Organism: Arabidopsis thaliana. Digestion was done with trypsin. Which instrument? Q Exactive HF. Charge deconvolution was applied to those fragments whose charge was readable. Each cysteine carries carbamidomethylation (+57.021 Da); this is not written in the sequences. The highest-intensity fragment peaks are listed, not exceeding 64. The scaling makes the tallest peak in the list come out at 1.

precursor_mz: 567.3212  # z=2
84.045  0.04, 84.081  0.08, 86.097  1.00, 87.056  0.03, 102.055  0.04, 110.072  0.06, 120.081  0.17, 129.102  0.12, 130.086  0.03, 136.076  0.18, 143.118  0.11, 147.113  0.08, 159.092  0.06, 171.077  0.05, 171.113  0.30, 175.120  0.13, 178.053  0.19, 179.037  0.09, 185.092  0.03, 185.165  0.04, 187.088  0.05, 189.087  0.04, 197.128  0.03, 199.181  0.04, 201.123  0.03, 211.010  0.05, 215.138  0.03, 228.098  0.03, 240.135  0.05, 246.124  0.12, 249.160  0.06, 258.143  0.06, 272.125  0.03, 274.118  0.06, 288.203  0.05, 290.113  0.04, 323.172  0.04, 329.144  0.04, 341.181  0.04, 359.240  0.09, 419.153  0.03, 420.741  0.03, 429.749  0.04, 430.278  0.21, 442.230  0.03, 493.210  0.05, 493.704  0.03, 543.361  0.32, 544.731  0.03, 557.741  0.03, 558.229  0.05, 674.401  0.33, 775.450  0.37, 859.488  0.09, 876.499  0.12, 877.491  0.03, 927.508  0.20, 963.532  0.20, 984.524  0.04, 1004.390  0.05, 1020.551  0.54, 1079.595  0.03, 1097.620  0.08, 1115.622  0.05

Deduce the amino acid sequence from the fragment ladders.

The precursor at m/z 567.3212, charge 2+, has a neutral mass of 1132.628 Da.

y ladder, starting at 19.018 for water plus a proton, read from the C-terminus:
y1 175.120: +156.102 = R
y2 288.203: +113.083 = L/I
y3 359.240: +71.037 = A
y4 430.278: +71.038 = A
y5 543.361: +113.083 = L/I
y6 674.401: +131.040 = M
y7 775.450: +101.049 = T
y8 876.499: +101.049 = T
y9 963.532: +87.033 = S
y10 1020.551: +57.019 = G
Subtract the last y ion from the whole peptide (MH+): 113.08 = L/I

b-ion series, N-terminus onward, starting at 1.007 (a proton):
b2 171.113: +170.106 = a gap that fits A + V, or G + L/I (order open)
b3 258.143: +87.030 = S

Peptide: IGSTTMLAAIR | calculated mass: 1132.627 Da. The masses do not tell L from I, so that choice is not read from the ladders.

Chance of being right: 99%
Ion assignments: 86.097 is L/I immonium, 143.118 is a2, 171.077 is internal-ST-H2O, 171.113 is b2, 175.120 is y1, 189.087 is internal-ST, 240.135 is b3-H2O, 258.143 is b3, 288.203 is y2, 341.181 is b4-H2O, 359.240 is y3, 429.749 is y8-H2O^2, 430.278 is y4, 442.230 is b5-H2O, 543.361 is y5, 674.401 is y6, 775.450 is y7, 876.499 is y8, 963.532 is y9, 1020.551 is y10